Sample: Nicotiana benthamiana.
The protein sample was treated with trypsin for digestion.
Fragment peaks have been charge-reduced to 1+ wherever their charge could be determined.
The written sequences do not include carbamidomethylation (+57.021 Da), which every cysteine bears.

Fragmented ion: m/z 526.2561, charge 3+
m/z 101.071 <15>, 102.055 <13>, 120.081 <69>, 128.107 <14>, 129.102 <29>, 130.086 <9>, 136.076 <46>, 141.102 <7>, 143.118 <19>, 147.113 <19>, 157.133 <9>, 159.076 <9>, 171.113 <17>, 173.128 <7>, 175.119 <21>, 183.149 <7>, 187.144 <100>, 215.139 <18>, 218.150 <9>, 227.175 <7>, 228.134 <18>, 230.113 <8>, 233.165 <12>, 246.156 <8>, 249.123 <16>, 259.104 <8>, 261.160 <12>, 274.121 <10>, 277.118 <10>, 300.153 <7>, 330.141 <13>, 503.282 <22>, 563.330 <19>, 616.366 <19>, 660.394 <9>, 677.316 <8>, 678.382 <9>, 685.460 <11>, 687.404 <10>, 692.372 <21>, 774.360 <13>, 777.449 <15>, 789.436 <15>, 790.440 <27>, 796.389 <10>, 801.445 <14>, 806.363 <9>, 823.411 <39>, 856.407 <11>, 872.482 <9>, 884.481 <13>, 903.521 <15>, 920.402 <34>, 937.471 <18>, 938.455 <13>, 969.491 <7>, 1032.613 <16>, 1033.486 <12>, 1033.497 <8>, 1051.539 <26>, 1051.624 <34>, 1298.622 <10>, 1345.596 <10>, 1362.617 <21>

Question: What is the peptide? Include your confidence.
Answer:
#1 TLGSNALNEFM[+15.9949]HAR [0.99]

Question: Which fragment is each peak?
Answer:
ion	m/z
imm E	102.06
imm F	120.08
y1	175.12
a2	187.14
b2	215.14
y2	246.16
int. GSN	259.10
int. GSNA	330.14
y5	677.32
y6	806.36
y7-CH4SO	856.41
y7	920.40
y8-CH4SO	969.49
y8	1033.49
y12-CH4SO	1298.62
y12-NH3	1345.60
y12	1362.62

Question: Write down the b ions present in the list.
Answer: b2.